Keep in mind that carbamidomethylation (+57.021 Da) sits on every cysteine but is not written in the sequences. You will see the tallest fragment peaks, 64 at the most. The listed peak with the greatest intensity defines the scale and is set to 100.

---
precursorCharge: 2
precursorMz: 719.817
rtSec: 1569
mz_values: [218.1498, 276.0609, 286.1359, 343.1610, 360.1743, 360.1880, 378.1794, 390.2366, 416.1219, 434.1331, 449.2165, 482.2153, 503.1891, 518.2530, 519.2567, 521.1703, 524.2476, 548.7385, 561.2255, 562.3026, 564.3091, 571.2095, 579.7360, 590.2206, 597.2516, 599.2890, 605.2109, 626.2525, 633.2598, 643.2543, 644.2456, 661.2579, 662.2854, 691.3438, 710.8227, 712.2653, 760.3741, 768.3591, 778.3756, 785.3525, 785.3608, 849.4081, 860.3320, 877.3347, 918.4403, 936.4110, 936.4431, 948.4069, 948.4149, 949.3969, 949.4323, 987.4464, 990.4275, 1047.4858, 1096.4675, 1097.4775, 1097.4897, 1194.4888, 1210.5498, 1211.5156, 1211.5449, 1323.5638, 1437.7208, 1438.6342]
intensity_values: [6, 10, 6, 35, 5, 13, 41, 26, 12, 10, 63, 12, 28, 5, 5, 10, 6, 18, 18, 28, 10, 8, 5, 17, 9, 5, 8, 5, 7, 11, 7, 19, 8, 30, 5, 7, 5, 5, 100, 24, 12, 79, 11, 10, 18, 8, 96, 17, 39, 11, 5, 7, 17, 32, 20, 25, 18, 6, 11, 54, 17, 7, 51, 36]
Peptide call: GGLDCSASEIACAK [65%]; or GGLDCSASELACAK [30%]
Precursor neutral mass: 1437.619 Da
Labelled peaks, taking the likeliest candidate:
y2	218.1498
y3	378.1794
y4	449.2165
y5	562.3026
y6	691.3438
y7	778.3756
y8	849.4081
y9	936.4431
y10	1096.4675
y10²⁺	548.7385
y11	1211.5156
b4	343.1610
b5	503.1891
b6	590.2206
b7	661.2579
b9	877.3347
b10	990.4275
y7-H2O	760.3741
y9-H2O	918.4403
y11-NH3	1194.4888
y11-H2O²⁺	597.2516
b7-H2O	643.2543
a7	633.2598
parent	1438.6342
DCSA internal	434.1331
y10 M+1	1097.4775
Apparently also in the isolation window: ILYVYGEEHASR (2+, m/z 718.86): b3 390.2366, y5 599.2890, y7 785.3525, y8 948.4149, y9 1047.4858, y10 1210.5498

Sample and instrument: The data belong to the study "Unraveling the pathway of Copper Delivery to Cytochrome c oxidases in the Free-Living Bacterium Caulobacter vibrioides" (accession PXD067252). The sample analysed here came from Caulobacter vibrioides NA1000. Sample details: strain: NA1000; material: whole cells. Protein cleavage by trypsin. The instrument in this experiment was timsTOF Pro.